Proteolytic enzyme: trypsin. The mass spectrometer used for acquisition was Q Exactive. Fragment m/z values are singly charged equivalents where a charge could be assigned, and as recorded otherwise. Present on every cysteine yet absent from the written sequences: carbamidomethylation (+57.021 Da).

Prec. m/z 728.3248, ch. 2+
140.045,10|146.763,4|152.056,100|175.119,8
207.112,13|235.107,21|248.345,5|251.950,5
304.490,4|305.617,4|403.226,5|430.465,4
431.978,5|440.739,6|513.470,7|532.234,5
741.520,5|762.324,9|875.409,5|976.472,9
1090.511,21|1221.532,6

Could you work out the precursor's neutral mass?
Applying (m/z − 1.00728) × 2 yields 1454.635 Da.

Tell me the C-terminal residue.
Residue: arginine (R).

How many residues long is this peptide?
Its length is 12 residues.

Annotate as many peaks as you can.
175.12 y1; 207.11 a2; 235.11 b2; 403.23 y3; 762.32 y6; 875.41 y7; 976.47 y8; 1090.51 y9; 1221.53 y10

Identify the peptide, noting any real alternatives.
YAMNTLEDDVER
ID confidence: 99%

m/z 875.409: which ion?
m/z 875.409 is labelled y7, which refers to the last 7 residues (LEDDVER), charge 1+.